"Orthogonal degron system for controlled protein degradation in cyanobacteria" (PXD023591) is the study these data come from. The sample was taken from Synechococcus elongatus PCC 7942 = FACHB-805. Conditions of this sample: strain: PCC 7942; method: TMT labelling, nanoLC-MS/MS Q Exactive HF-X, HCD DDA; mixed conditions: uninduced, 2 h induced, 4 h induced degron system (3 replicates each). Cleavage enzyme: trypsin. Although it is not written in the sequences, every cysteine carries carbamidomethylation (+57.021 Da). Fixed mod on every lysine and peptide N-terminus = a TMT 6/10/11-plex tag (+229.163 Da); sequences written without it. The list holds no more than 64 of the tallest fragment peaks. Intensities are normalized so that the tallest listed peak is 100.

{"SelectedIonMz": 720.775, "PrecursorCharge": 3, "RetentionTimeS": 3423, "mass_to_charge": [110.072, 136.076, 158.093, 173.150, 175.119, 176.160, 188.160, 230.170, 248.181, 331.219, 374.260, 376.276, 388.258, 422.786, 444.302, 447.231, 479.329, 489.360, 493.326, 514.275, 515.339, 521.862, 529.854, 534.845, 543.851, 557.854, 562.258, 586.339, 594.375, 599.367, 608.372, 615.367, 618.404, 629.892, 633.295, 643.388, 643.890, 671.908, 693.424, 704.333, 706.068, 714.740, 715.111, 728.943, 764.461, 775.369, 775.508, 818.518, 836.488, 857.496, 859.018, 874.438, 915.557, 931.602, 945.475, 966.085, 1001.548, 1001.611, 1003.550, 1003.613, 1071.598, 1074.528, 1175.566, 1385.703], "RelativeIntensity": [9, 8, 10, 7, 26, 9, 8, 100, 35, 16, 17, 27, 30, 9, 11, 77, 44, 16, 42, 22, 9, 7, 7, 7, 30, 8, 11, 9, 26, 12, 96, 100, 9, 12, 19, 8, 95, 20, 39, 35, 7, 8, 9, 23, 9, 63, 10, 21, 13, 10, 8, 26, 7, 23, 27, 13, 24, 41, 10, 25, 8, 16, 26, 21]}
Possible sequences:
* TLANKQDIVTELK - 99%
Molecular formula: C88[13C]12H173N20[15N]3O28 | Matched intensity: 25% | Cleavages seen: 9 of 12 | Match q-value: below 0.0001 | Source protein: Large ribosomal subunit protein uL10 (rplJ, Q31QK5) | Position in protein: 4-16
Peak annotations: 376.28 = y(1), 489.36 = y(2), 618.40 = y(3), 818.52 = y(5), 931.60 = y(6), 859.02 = y(11)++, 915.56 = y(12)++, 331.22 = b(1), 444.30 = b(2), 515.34 = b(3), 557.85 = b(6)++, 615.37 = b(7)++, 671.91 = b(8)++, 836.49 = b(11)++, 230.17 = cleaved tag
Likely also present: SKTPLTEAVAAADSQGR (3+, m/z 720.74): 175.12 = y(1), 447.23 = y(4), 562.26 = y(5), 633.30 = y(6), 704.33 = y(7), 775.37 = y(8), 775.51 = b(3), 874.44 = y(9), 945.48 = y(10), 1175.57 = y(12), 1385.70 = y(14)